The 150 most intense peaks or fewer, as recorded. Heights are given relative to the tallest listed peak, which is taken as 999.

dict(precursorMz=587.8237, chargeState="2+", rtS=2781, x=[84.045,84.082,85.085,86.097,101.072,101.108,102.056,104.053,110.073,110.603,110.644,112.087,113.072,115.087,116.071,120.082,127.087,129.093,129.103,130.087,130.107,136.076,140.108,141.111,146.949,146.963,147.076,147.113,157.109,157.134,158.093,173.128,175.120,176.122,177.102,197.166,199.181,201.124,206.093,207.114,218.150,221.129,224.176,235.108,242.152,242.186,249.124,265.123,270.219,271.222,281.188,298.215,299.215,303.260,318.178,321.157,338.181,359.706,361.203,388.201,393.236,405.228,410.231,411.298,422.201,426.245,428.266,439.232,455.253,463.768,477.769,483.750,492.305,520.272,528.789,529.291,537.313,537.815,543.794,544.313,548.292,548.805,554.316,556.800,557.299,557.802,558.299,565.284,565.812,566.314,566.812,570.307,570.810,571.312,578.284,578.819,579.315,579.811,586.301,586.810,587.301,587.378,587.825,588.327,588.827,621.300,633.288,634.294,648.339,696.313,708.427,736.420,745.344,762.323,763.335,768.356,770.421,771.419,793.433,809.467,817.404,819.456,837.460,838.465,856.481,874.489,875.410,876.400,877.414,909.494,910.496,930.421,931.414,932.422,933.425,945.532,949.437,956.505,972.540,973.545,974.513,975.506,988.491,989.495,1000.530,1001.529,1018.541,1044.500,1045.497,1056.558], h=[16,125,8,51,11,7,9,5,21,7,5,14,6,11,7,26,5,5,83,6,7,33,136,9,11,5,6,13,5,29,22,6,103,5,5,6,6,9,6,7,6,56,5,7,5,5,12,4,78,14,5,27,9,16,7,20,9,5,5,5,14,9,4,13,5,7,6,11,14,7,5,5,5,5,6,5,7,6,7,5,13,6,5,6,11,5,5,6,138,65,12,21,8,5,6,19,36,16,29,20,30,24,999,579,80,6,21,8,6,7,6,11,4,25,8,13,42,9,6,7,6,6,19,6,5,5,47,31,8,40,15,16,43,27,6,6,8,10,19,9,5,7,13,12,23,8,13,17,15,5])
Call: TFRK(prop)FTYR
Estimated confidence: 90%
Could also be: nothing close
Modifications: propionylation on K4; Calculated monoisotopic mass: 1173.6295 Da; Backbone bonds with an ion: 5 of 7; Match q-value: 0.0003; Protein's organism: Homo sapiens; Observed mass: 1173.633 Da; Order not fixed by the main ion series: T1-F2, K4-F5
Fragment matches: 112.087 (immonium R-17), 120.082 (immonium F), 136.076 (immonium Y), 157.109 (y1-18), 158.093 (y1-17), 175.120 (y1), 176.122 (y1+i), 221.129 (a2), 249.124 (b2), 321.157 (y2-17), 338.181 (y2), 359.706 (b5-18^2), 388.201 (b3-17), 405.228 (b3), 410.231 (b6-18^2), 422.201 (y3-17), 439.232 (y3), 455.253 (y6-17^2), 463.768 (y6^2), 528.789 (y7-17^2), 529.291 (y7-17^2+i), 578.819 (parent-18^2), 579.315 (parent-17^2), 579.811 (parent-17^2+i), 587.825 (parent^2), 588.327 (parent^2+i), 588.827 (parent^2+2i), 708.427 (a5), 736.420 (b5), 770.421 (y5), 771.419 (y5+i), 809.467 (a6), 819.456 (b6-18), 837.460 (b6), 838.465 (b6+i), 909.494 (y6-17), 910.496 (y6-17+i), 972.540 (a7), 973.545 (a7+i), 1000.530 (b7), 1001.529 (b7+i), 1056.558 (y7-17)

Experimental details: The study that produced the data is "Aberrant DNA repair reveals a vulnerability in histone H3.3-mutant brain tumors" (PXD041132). In terms of species, the sample is from Homo sapiens. Protein cleavage by trypsin. These are HCD spectra acquired on Q Exactive HF.